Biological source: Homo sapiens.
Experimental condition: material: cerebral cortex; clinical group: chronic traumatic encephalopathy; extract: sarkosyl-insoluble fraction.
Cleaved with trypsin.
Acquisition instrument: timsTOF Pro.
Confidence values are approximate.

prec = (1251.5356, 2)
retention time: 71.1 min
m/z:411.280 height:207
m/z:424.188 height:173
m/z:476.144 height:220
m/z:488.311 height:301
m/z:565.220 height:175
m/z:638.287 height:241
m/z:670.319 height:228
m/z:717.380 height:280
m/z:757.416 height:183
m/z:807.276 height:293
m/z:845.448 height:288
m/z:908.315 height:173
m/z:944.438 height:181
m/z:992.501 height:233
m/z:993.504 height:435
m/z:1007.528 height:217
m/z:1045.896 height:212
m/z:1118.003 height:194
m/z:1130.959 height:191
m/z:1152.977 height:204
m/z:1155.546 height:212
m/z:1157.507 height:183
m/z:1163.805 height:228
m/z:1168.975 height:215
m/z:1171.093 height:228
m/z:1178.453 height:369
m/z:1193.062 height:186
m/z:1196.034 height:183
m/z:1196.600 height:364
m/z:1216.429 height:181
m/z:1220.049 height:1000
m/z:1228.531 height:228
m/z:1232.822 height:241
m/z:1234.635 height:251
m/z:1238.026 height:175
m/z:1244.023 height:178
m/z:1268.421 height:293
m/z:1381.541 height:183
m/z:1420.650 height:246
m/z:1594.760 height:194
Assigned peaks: 488.311: y4 | 717.380: y6 | 845.448: y7 | 992.501: y8 | 1234.635: y10 | 1594.760: y13 | 807.276: b8 | 908.315: b9 | 1268.421: b12 | 1381.541: b13 | 1157.507: y19-NH3²⁺
Top candidate: GGGEDFEDTC[Propionamide]GELEFQNDEIVK
Conf.: 0.90
Formula: C105H156N26O43S | Precursor mass error: +1.0 ppm | Explained intensity: 27% | Backbone bonds with an ion: 8 of 21 | Protein: Sodium/calcium exchanger 1 (SLC8A1, P32418) | Species: Homo sapiens | Precursor neutral mass: 2501.057 Da